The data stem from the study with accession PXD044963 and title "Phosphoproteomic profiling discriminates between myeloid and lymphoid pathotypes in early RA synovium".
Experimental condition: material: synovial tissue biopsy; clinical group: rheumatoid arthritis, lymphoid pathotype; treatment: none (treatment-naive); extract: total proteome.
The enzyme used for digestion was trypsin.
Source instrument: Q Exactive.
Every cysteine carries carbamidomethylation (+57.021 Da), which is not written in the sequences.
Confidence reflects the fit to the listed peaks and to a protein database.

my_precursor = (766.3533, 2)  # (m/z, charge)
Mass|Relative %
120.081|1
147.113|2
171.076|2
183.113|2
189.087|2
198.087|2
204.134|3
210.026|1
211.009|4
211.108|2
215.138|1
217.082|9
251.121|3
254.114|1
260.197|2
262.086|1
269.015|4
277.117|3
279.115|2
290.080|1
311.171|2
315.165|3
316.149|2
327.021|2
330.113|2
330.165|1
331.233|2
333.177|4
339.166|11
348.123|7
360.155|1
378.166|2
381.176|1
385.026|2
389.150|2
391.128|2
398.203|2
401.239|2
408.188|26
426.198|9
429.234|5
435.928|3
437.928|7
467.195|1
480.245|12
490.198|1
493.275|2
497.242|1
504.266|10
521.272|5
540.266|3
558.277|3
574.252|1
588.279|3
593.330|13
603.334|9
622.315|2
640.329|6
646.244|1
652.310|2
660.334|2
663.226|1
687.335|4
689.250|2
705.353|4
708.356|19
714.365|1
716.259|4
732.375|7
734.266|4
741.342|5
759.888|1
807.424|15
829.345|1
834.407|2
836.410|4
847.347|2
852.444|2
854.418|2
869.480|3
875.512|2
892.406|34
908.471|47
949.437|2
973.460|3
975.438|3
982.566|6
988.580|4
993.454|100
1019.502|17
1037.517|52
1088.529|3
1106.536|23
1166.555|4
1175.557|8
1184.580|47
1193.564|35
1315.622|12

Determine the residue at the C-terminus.
Lysine, written K.

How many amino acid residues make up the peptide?
13 amino acid residues.

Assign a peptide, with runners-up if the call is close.
TDMFQ(+0.98)TVDLFEGK (confident)

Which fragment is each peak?
ion	m/z
immonium F	120.081
y1+	147.113
a2+	189.087
y2+	204.134
b2+	217.082
y3-H2O+	315.165
y3-NH3+	316.149
b3-H2O+	330.113
internal Q(+0.98)TV	330.165
y3+	333.177
b3+	348.123
internal FQ(+0.98)T-H2O	360.155
internal FQ(+0.98)T	378.166
internal TVDL	429.234
y4+	480.245
y5+	593.330
y6+	708.356
y7+	807.424
y8+	908.471
y9-H2O+	1019.502
y9+	1037.517
y10+	1184.580
y11+	1315.622

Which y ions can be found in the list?
y1, y2, y3, y4, y5, y6, y7, y8, y9, y10 and y11.

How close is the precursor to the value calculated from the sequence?
That is an error of +0.5 ppm, since the calculated m/z is 766.3529.